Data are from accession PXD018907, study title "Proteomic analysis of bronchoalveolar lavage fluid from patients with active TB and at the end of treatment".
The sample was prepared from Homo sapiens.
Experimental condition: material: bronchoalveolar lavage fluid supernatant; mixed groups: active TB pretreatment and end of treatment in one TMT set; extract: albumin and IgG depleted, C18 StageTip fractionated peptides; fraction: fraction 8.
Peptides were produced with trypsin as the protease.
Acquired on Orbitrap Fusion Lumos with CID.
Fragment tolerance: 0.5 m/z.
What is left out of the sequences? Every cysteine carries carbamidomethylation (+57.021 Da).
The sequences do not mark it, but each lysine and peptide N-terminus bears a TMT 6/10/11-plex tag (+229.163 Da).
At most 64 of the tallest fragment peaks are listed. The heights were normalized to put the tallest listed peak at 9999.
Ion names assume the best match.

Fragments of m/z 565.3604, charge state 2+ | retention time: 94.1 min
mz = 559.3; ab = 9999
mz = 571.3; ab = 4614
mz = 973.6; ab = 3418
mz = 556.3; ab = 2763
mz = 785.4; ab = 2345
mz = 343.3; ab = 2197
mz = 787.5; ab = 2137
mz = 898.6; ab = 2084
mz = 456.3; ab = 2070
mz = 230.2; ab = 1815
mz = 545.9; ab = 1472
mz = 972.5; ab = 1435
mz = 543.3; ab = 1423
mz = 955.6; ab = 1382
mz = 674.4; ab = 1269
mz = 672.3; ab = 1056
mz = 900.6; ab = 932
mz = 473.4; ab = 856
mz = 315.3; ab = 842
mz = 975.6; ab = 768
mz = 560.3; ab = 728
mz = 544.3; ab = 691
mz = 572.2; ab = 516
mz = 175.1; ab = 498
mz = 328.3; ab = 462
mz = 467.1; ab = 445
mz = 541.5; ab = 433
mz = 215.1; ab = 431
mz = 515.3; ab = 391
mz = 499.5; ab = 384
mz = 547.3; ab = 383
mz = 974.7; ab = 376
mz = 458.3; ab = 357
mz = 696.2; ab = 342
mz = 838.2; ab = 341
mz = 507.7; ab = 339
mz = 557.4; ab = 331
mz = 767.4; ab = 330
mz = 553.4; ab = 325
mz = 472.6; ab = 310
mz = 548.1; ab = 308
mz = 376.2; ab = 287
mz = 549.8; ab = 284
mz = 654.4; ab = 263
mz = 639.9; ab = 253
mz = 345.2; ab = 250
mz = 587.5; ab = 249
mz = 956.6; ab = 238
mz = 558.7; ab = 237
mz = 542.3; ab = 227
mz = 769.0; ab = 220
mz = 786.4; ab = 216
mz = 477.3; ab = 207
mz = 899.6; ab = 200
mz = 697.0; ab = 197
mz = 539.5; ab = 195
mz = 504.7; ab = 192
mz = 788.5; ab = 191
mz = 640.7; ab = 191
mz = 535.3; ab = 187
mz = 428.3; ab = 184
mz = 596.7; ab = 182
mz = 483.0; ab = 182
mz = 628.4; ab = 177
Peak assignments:
m/z 175.1: y1
m/z 215.1: y2-NH3
m/z 315.3: a1
m/z 343.3: b1
m/z 345.2: y3
m/z 428.3: a2
m/z 456.3: b2
m/z 458.3: y4
m/z 543.3: a3
m/z 553.4: b3-H2O
m/z 556.3: prec-H2O^2
m/z 559.3: y5
m/z 560.3: y5 M+1
m/z 571.3: b3
m/z 572.2: b3 M+1
m/z 654.4: b4-H2O
m/z 672.3: b4
m/z 674.4: y6
m/z 767.4: b5-H2O
m/z 785.4: b5
m/z 786.4: b5 M+1
m/z 787.5: y7
m/z 788.5: y7 M+1
m/z 898.6: b6
m/z 899.6: b6 M+1
m/z 955.6: b7
m/z 956.6: b7 M+1
Sequence: LLDTLLGR, probability 0.99
Mods: only the fixed ones | Elemental formula: C48[13C]4H93N12[15N]O14 | Mass error: -0.6 ppm | Explained intensity: 66% | Bond coverage: 7 of 7 | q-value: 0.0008 | Protein's organism: Homo sapiens | Peptide ends: one end was not made by the enzyme | Stretches of unproven order: none